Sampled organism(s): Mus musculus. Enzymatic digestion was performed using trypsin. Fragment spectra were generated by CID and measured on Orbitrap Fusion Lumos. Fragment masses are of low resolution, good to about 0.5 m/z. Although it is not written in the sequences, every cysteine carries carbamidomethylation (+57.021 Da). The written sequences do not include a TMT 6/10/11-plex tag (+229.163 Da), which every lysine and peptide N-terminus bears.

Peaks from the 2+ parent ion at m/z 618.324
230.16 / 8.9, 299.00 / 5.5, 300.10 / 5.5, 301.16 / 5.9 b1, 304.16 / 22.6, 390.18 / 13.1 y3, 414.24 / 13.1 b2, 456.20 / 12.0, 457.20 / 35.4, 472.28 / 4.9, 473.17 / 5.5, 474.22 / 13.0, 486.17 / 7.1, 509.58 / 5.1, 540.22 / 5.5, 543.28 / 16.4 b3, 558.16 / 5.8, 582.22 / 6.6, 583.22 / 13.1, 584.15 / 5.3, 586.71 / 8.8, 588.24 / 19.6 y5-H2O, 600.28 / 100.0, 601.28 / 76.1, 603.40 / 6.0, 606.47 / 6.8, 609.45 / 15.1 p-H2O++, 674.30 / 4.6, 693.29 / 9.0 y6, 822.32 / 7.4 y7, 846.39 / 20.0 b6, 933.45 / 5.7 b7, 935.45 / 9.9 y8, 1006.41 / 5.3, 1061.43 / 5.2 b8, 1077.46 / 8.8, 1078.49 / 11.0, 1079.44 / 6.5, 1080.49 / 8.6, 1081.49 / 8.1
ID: ALESSESQR
P(correct): 0.99
Molecular formula: C47[13C]4H87N14[15N]O20
Calculated mass: 1234.6356 Da
Intensity explained: 25%
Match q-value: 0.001
Protein match: Myosin, heavy chain 15 (Myh15, E9Q264)
Location: 853-861
Taxon: Mus musculus
Observed mass: 1234.633 Da